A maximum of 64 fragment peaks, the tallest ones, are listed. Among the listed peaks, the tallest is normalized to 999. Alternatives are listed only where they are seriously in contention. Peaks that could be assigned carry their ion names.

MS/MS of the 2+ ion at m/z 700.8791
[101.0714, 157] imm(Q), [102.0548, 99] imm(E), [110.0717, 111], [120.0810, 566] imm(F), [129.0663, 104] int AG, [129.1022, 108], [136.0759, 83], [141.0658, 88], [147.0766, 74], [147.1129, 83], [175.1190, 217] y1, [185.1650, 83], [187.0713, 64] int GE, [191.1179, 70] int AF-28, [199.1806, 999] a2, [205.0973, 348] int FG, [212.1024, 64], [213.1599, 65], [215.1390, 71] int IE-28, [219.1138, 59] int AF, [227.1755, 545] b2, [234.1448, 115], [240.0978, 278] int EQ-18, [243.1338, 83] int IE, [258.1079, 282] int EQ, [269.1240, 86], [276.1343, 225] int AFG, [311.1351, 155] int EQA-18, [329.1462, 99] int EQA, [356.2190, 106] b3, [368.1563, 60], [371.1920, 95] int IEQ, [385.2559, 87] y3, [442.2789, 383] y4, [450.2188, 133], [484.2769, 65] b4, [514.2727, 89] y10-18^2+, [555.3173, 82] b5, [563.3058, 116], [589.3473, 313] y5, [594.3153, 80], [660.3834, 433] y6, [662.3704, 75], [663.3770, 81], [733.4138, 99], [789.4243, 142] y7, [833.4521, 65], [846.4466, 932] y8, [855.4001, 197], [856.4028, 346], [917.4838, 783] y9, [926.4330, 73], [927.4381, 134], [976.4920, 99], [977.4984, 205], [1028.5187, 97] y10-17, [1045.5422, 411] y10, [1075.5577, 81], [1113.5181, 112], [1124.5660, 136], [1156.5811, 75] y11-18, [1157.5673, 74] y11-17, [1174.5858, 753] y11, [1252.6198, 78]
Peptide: LIEQAGEAFGPLR (secure)
Formula: C63H101N17O19
Calculated monoisotopic mass: 1399.7460 Da
Precursor error: -1.7 ppm
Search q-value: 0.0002
Observed mass: 1399.744 Da
Stretches of unproven order: P11-L12

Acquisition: Sample organism: Methylocystis hydrogenophila. Sample conditions: strain: SC2; material: cells. Cleaved with trypsin. Instrument = Q Exactive.